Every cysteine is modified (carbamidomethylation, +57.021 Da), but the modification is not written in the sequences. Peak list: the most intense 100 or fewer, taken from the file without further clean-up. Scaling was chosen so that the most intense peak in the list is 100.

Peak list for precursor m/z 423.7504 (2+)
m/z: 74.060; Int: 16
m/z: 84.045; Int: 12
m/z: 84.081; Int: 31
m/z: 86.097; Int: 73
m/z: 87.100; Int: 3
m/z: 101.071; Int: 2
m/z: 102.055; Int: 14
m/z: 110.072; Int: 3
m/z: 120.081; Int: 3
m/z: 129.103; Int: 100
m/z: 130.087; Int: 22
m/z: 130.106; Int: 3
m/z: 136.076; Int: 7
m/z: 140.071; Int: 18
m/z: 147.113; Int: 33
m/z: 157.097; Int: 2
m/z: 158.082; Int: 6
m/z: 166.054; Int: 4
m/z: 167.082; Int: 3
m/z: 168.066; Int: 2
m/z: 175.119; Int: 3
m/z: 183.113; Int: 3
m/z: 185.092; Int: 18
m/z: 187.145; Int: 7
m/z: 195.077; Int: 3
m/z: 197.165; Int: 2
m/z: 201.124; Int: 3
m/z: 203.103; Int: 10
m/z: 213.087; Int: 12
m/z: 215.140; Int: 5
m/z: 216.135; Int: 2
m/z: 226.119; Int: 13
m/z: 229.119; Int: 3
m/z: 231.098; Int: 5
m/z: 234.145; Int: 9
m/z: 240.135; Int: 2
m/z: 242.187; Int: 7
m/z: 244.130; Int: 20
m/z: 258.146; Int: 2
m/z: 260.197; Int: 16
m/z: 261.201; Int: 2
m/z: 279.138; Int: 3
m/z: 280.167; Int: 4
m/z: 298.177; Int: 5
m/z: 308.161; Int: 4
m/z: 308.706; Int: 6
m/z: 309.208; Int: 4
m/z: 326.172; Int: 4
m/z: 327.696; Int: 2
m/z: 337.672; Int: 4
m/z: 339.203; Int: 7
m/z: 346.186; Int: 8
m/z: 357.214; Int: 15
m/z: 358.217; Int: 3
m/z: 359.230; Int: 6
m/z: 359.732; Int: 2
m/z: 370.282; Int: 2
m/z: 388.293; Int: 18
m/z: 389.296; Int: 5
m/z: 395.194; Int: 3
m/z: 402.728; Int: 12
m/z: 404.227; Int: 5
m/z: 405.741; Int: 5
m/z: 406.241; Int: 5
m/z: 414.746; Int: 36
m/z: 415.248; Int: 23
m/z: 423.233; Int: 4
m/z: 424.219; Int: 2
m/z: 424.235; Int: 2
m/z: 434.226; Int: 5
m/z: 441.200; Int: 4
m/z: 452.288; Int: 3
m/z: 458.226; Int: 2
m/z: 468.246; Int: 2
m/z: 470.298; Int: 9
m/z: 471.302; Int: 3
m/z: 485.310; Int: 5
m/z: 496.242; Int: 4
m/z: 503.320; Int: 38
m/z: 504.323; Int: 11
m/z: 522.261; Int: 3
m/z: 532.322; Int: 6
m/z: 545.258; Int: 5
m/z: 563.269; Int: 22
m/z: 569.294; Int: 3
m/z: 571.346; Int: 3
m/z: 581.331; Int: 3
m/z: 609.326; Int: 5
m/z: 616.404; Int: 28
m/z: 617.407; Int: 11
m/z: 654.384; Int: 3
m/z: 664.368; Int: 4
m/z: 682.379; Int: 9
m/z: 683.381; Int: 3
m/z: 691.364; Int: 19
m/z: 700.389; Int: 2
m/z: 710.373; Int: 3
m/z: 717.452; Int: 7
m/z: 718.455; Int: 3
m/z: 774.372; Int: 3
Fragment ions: 129.103 y1-H2O; 86.097 L/I immonium; 503.320 y4; 414.746 parent-H2O 2+; 147.113 y1; 84.081 K-NH3 immonium; 616.404 y5; 415.248 parent-H2O 2+ iso1; 130.087 y1-NH3; 388.293 y3; 74.060 T immonium; 260.197 y2; 357.214 int. IN(deam)K; 102.055 a1; 84.045 E-H2O immonium; 213.087 b2-H2O; 617.407 y5 iso1; 504.323 y4 iso1; 203.103 a2; 470.298 int. IN(deam)KI; 682.379 b6-H2O; 717.452 y6; 242.187 y2-H2O; 308.706 y5 2+; 359.230 y6 2+; 389.296 y3 iso1; 485.310 y4-H2O; 231.098 b2; 326.172 b3-H2O; 309.208 y5 2+ iso1; 441.200 b4-H2O; 569.294 b5-H2O; 471.302 int. IN(deam)KI iso1; 718.455 y6 iso1; 130.106 y1-H2O iso1; 358.217 int. IN(deam)K iso1; 87.100 L/I immonium iso1; 683.381 b6-H2O iso1; 359.732 y6 2+ iso1; 700.389 b6; 261.201 y2 iso1; 370.282 y3-H2O
ID: ETIN(deam)KIK (near certain)
Monoisotopic mass: 845.4858 Da
Mass error: +0.5 ppm
Backbone bonds with an ion: 6 of 6

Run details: Sample: Borreliella burgdorferi. Experimental condition: run type: fraction series; strain: B31-5A4; extract: total proteome, high pH reversed-phase fractionation; fraction: fraction 8.